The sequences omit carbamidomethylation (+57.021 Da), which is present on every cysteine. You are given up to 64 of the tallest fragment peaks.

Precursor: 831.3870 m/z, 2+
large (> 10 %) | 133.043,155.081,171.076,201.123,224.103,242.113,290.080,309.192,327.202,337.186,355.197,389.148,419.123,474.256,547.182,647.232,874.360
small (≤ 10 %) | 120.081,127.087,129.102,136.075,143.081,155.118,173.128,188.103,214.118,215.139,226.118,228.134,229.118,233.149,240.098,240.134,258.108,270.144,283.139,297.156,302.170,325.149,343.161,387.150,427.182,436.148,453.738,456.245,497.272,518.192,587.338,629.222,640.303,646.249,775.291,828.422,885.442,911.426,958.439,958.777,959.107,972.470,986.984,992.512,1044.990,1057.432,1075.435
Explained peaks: 233.149 = y2 +IT, 474.256 = y5 +PGS, 587.338 = y6 +L, 229.118 = b2 +DI, 389.148 = b3 +C, 518.192 = b4 +E, 647.232 = b5 +E, 775.291 = b6 +Q, 874.360 = b7 +V, 1075.435 = b9 +NS, 215.139 = y2-H2O, 302.170 = y3-H2O, 456.245 = y5-H2O, 629.222 = b5-H2O, 1057.432 = b9-H2O, 201.123 = a2, 224.103 = int PGS-H2O, 242.113 = int PGS, 355.197 = int SLPG, 387.150 = int EEQ, 419.123 = int CEE, 547.182 = int CEEQ, 133.043 = immonium C(cam)
Candidate: DICEEQVNSLPGSIT (confident, 99%)
Modified residues: only the fixed ones
Error: -1.2 ppm
Source protein: Complement C3 (C3, P01024)
Residues: 1156-1170
Neutral mass: 1660.759 Da
Cleavage: one end was not made by the enzyme

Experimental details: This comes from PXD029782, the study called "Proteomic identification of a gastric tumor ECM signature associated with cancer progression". The origin of the sample is Homo sapiens. Sample details: material: normal distant gastric mucosa ECM (decellularized); clinical group: gastric adenocarcinoma patient. Enzyme used for proteolysis: trypsin. Acquisition details: instrument Q Exactive, fragmentation HCD.